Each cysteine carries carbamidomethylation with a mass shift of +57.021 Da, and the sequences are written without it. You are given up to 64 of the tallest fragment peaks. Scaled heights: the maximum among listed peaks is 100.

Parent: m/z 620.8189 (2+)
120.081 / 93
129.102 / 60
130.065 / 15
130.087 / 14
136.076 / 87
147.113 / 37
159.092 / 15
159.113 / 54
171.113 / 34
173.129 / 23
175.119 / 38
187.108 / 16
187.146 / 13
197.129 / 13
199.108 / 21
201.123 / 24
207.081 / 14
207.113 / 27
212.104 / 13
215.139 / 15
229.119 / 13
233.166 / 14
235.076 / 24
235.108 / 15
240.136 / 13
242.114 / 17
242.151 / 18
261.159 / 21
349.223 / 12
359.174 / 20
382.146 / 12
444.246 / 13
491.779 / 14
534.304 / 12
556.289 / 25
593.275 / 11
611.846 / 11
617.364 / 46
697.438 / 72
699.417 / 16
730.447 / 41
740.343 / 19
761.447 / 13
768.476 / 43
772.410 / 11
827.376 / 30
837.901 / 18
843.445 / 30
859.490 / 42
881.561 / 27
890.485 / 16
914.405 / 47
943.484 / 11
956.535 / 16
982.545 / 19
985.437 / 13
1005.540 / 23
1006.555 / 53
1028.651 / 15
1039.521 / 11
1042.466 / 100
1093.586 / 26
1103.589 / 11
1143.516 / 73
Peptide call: M[+15.9949]SFEISEIIR (0.99)
PTMs: oxidation on M1
Formula: C54H89N13O18S
Theoretical neutral mass: 1239.6169 Da
Bond coverage: 6 of 9
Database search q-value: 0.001
Measured neutral mass: 1239.623 Da
Order not fixed by the main ion series: S6-I9
Peak labels: 120.081 -> Imm-F, 1006.555 -> y8, 617.364 -> y5, 859.490 -> y7, 730.447 -> y6, 175.119 -> y1, 1093.586 -> y9, 235.076 -> b2, 207.081 -> a2, 382.146 -> b3

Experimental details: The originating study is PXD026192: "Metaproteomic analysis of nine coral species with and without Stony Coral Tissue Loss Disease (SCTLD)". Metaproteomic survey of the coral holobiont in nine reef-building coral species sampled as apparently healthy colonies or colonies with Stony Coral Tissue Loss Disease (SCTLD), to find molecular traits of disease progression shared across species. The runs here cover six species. Coral skeleton with tissue was lysed in 5% SDS by brushing and tip sonication, then reduced (DTT), alkylated (CAA) and trypsin-digested on micro S-traps; label-free bottom-up LC-MS/MS on an Orbitrap Fusion Lumos. Digestion enzyme: trypsin. The mass spectrometer used for acquisition was Orbitrap Fusion Lumos.